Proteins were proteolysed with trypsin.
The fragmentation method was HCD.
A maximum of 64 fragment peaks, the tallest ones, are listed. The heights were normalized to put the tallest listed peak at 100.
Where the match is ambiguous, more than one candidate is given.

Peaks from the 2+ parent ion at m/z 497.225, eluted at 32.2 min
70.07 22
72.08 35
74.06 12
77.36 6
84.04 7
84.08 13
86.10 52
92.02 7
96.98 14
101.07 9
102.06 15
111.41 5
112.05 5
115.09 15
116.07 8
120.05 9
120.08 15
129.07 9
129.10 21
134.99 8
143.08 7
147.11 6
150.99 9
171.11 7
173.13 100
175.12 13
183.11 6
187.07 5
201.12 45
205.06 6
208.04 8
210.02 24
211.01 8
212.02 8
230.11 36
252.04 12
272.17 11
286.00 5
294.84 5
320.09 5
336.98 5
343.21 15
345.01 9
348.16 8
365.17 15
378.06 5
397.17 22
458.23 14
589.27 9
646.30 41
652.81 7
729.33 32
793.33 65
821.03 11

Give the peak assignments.
mz,ion
175.12,y1+ +R
272.17,y2+ +P
343.21,y3+ +A
458.23,y4+ +D
589.27,y5+ +M
646.30,y6+ +G
793.33,y7+ +M[Oxidation]
397.17,y7++
201.12,b2+ +TV
348.16,b3+ +M[Oxidation]
729.33,y7-CH4SO+
365.17,y7-CH4SO++
183.11,b2-H2O+
74.06,a1+
173.13,a2+
187.07,internal-DA
205.06,internal-M[Oxidation]G
70.07,immonium P
72.08,immonium V

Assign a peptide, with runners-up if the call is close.
TVM[Oxidation]GMDAPR, probability 0.99

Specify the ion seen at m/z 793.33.
m/z: 793.33 | Ion: y7+ | Description: the last 7 residues (MGMDAPR), charge 1+

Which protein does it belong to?
GS catalytic domain-containing protein (PANT1444_LOCUS18548, A0A7S0NDI9, Phaeocystis antarctica), residues 11 to 19.

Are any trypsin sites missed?
None.